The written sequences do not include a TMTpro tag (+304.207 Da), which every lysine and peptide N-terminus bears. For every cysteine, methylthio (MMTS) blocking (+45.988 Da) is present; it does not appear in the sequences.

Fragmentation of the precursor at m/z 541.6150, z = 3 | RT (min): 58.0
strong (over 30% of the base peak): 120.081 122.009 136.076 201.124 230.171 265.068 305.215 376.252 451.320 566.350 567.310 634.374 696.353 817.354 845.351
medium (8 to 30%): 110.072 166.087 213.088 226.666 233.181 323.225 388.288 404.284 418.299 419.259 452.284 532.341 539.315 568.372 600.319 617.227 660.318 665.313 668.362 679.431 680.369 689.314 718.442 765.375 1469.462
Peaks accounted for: y1 at 451.32 | y2 at 566.35 | y3 at 679.43 | b1 at 452.28 | b2 at 567.31 | b3 at 696.35 | b4 at 845.35 | a2 at 539.32 | a3 at 668.36 | a4 at 817.35 | Imm-F at 120.08 | intact tag at 305.22
Match: FDECVLDK
Confidence: firm
Could also be: -
Mods: only the fixed ones
Chemical formula: C59[13C]14H117N11[15N]4O21S2
Monoisotopic mass: 1621.8341 Da
Intensity explained: 52%
Bond coverage: 7 of 7
From protein: NADH dehydrogenase [ubiquinone] 1 alpha subcomplex subunit 8 (NDUFA8, P51970)
Location: 107-114
Protein's organism: Homo sapiens
Order taken from the database: none

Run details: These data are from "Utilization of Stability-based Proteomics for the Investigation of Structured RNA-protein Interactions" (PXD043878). The sample was prepared from Homo sapiens. Sample conditions: strain: LNCaP; material: nuclear lysate. The peptides come from proteins digested with trypsin. Instrument and fragmentation method: Orbitrap Exploris 480, HCD.